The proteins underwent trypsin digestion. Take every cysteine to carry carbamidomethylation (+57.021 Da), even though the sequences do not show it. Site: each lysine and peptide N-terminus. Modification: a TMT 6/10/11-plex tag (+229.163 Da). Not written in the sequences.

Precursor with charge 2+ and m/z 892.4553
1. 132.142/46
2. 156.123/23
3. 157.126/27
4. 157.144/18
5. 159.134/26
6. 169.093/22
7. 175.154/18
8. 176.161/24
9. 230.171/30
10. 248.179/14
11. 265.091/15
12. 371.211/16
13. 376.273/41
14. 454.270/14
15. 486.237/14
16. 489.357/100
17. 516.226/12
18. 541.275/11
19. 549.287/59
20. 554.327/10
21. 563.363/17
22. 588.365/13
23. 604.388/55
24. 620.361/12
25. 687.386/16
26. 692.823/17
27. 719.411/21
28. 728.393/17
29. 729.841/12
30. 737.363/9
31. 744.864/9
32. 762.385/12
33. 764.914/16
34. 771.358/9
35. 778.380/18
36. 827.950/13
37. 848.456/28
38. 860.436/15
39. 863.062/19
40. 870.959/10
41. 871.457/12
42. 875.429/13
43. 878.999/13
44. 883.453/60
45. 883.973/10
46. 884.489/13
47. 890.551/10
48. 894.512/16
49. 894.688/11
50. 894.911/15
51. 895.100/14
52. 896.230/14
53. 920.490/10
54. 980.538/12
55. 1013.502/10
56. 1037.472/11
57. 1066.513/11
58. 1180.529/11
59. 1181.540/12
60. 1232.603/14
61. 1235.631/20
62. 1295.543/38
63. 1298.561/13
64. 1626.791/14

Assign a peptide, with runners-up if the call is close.
#1 GFDTSQAEDDIK	0.99

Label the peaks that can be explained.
[(489.36, "y(2)"), (883.45, "p-H2O++"), (549.29, "b(3)"), (604.39, "y(3)"), (376.27, "y(1)"), (1295.54, "b(10)"), (230.17, "whole tag"), (848.46, "y(5)"), (719.41, "y(4)"), (1235.63, "y(9)"), (1181.54, "b(9) 13C"), (1180.53, "b(9)"), (737.36, "b(5)")]

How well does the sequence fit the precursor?
m/z (calc) = 892.4594; error = -4.5 ppm.

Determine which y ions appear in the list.
y1, y2, y3, y4, y5 and y9.

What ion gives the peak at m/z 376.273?
The peak at m/z 376.273 is the ion y(1), which here means the last residue (K), charge 1+.

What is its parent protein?
RRM domain-containing protein (HaLaN_01711, A0A699YA09, Haematococcus lacustris), residues 211 to 222 (other genes whose proteins hold it: 1).